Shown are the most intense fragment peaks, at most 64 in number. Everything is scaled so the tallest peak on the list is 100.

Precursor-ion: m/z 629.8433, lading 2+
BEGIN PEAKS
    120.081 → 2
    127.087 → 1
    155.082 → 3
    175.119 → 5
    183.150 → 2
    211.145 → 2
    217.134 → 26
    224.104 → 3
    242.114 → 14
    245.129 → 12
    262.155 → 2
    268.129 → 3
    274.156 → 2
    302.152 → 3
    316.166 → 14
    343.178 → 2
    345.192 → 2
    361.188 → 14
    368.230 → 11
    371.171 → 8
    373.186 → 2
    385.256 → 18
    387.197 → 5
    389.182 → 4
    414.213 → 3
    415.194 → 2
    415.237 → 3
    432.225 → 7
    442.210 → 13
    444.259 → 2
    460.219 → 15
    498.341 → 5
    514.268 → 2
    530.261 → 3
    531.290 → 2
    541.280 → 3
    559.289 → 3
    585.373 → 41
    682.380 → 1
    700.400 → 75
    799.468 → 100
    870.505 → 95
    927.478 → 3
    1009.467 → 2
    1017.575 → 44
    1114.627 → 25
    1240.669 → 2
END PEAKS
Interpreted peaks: 175.119 y1 +R; 385.256 y3 +PL; 498.341 y4 +L; 585.373 y5 +S; 700.400 y6 +D; 799.468 y7 +V; 870.505 y8 +A; 1017.575 y9 +F; 1114.627 y10 +P; 242.114 b3 +SGP; 389.182 b4 +F; 460.219 b5 +A; 559.289 b6 +V; 368.230 y3-17; 224.104 b3-18; 371.171 b4-18; 442.210 b5-18; 541.280 b6-18; 361.188 a4; 432.225 a5; 531.290 a6; 127.087 int. GP-28; 155.082 int. GP; 183.150 int. LP-28; 211.145 int. LP; 217.134 int. PF-28; 245.129 int. PF; 302.152 int. GPF; 316.166 int. PFA; 373.186 int. GPFA; 415.237 int. PFAV; 530.261 int. PFAVD; 120.081 Imm-F
Hits:
- SGPFAVDSLPLR, 99%
Theoretical neutral mass: 1257.6717 Da
Share of listed intensity explained: 95%
Backbone bonds with an ion: 9 of 11
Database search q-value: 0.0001
Neutral mass: 1257.672 Da
Residues the ladder does not order: S1-G2, P10-L11

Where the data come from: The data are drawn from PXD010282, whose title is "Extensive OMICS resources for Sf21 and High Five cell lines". The study's record names Spodoptera frugiperda and Trichoplusia ni. Proteogenomic resource study building genome assemblies and gene predictions for the insect cell lines Sf21 (Spodoptera frugiperda) and High Five (Trichoplusia ni). Deep proteomes of each cell line were acquired to validate predicted genes; there is no experimental treatment. The protease here was trypsin. Multiply charged fragments may be listed at their singly charged m/z, since the data were charge-deconvoluted.